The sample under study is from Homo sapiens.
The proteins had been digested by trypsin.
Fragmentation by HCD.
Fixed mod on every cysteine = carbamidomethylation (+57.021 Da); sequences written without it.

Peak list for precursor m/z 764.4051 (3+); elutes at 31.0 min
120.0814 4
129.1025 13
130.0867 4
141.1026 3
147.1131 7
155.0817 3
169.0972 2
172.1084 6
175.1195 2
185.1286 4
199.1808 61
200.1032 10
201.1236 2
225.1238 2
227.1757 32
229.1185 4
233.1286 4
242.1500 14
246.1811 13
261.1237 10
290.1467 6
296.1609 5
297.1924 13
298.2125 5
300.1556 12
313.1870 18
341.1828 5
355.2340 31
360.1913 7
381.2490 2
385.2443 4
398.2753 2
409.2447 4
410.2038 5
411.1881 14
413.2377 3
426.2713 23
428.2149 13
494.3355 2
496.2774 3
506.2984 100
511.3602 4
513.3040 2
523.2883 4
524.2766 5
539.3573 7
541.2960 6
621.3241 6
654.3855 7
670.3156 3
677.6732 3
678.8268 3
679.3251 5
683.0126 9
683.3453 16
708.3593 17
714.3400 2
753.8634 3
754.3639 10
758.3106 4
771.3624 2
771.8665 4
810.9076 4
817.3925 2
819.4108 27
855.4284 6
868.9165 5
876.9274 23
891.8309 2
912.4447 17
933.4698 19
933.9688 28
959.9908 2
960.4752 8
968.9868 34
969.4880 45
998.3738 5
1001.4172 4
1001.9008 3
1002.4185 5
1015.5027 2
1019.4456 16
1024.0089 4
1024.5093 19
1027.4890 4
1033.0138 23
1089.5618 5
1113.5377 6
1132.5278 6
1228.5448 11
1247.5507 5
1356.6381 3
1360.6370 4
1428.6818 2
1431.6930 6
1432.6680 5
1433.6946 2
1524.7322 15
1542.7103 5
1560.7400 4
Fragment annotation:
120.0814: F immonium
129.1025: y1-H2O
130.0867: y1-NH3
141.1026: PA-CO internal
147.1131: y1
169.0972: PA internal
172.1084: QA-CO internal
185.1286: AL internal
199.1808: a2
200.1032: QA internal
201.1236: LD-CO internal
227.1757: b2
229.1185: LD internal
233.1286: PY-CO internal
242.1500: LQ internal
246.1811: y2
261.1237: PY internal
297.1924: PAK internal
300.1556: ALD internal
313.1870: LQA internal
355.2340: b3
360.1913: PYV internal
398.2753: a4
409.2447: y3
413.2377: ALDL internal
426.2713: b4
428.2149: y7^2+
506.2984: y4
511.3602: a5
539.3573: b5
621.3241: y5
654.3855: b6
670.3156: y12-NH3^2+
678.8268: y12^2+
708.3593: y6
714.3400: y13^2+
753.8634: y14-H2O^2+
754.3639: y14-NH3^2+
810.9076: y15-NH3^2+
819.4108: y15^2+
855.4284: y7
876.9274: y16^2+
912.4447: y8
933.4698: y17^2+
933.9688: y17^2+ M+1
959.9908: y18-H2O^2+
960.4752: y18-NH3^2+
968.9868: y18^2+
969.4880: y18^2+ M+1
1024.0089: y19-H2O^2+
1024.5093: y19-NH3^2+
1033.0138: y19^2+
1089.5618: y20^2+
1228.5448: y11
1356.6381: y12
1524.7322: y14
Interpretation: ILQALDLPAKDSNGFSDPYVK
Estimated probability: 99%
Runners-up: none in contention
PTMs: none; Theoretical neutral mass: 2290.1845 Da; Precursor mass error: +3.9 ppm; Intensity explained: 78%; Bond coverage: 18 of 20; Source protein: Synaptotagmin-3 (SYT3, Q9BQG1); Residues: 320-340; Precursor neutral mass: 2290.193 Da